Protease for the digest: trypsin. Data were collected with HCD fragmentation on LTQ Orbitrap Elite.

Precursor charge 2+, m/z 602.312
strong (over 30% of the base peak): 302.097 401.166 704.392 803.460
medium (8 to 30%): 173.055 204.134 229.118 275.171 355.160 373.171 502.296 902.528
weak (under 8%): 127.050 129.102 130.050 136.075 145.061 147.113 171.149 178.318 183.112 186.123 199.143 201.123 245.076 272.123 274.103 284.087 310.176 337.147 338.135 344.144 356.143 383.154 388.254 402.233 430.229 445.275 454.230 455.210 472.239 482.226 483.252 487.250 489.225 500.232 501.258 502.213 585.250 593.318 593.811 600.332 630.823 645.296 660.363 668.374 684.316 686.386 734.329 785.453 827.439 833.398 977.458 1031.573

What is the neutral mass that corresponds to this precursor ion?
1202.609 Da, found by subtracting 1.00728 from the m/z and multiplying the difference by 2.

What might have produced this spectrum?
- GDEVVTTGGIAGK	99%

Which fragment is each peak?
y1-H2O at 129.102, a2 at 145.061, y1 at 147.113, internal-VV-CO at 171.149, b2 at 173.055, internal-VT-H2O at 183.112, y2-H2O at 186.123, internal-VV at 199.143, internal-VT at 201.123, y2 at 204.134, internal-EV at 229.118, internal-DE at 245.076, a3 at 274.103, y3 at 275.171, b3-H2O at 284.087, b3 at 302.097, internal-DEV at 344.144, a4 at 373.171, b4-H2O at 383.154, y4 at 388.254, b4 at 401.166, y9++ at 402.233, y5 at 445.275, a5 at 472.239, b5-H2O at 482.226, b5 at 500.232, y6 at 502.296, b7-H2O at 684.316, y8-H2O at 686.386, y8 at 704.392, y9-H2O at 785.453, y9 at 803.460, y10 at 902.528, y11 at 1031.573

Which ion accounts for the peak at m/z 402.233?
The peak at m/z 402.233 is y9++: the last 9 residues (VTTGGIAGK), charge 2+.

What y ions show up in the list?
y1, y2, y3, y4, y5, y6, y8, y9, y10 and y11.

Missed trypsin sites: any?
Missed sites: 0.

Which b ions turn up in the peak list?
b2, b3, b4 and b5.